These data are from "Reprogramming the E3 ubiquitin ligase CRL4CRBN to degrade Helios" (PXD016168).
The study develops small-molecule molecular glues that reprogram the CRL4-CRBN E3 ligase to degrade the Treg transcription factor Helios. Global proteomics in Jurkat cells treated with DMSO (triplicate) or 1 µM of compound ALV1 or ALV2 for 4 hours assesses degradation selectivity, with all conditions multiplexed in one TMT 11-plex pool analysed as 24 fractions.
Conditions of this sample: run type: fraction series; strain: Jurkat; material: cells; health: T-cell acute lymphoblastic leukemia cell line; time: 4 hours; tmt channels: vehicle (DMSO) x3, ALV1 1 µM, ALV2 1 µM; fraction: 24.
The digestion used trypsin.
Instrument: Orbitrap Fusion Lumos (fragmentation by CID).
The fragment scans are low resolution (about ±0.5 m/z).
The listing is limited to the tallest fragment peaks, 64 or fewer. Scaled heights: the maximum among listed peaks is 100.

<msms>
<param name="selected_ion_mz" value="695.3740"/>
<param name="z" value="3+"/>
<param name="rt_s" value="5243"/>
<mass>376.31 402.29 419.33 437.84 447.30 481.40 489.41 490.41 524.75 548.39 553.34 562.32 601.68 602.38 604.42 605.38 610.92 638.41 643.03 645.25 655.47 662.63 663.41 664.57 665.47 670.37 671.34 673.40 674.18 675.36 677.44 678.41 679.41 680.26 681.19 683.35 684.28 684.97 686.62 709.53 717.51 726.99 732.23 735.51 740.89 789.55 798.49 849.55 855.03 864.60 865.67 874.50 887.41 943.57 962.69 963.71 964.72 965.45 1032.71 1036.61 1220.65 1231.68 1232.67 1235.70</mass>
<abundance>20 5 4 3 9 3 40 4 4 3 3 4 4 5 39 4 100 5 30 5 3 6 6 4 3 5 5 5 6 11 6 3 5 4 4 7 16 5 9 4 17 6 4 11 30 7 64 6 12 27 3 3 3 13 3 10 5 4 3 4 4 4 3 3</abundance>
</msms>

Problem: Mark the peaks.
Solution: y1 +K[+229.1629] at 376.31, y2 +L at 489.41, y3 +D at 604.42, y4 +L at 717.51, y5 +F at 864.60, y7 +GD at 1036.61, y8^2 +S at 562.32, b5^2 at 402.29, b6 +A at 874.50, b8^2 +SS at 524.75, b10 +GD at 1220.65, b10^2 at 610.92, b11^2 +F at 684.28, b13^2 +LD at 798.49, b14^2 +L at 855.03, b7-H2O at 943.57, b11-H2O^2 at 675.36, y3 isotope at 605.38, y5 isotope at 865.67

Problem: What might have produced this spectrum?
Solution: [+229.1629]-RNSSEASSGDFLDLK[+229.1629]
ID confidence: 99%

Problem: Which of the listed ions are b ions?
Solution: b5, b6, b8, b10, b11, b13 and b14.

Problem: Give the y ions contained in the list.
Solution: y1, y2, y3, y4, y5, y7 and y8.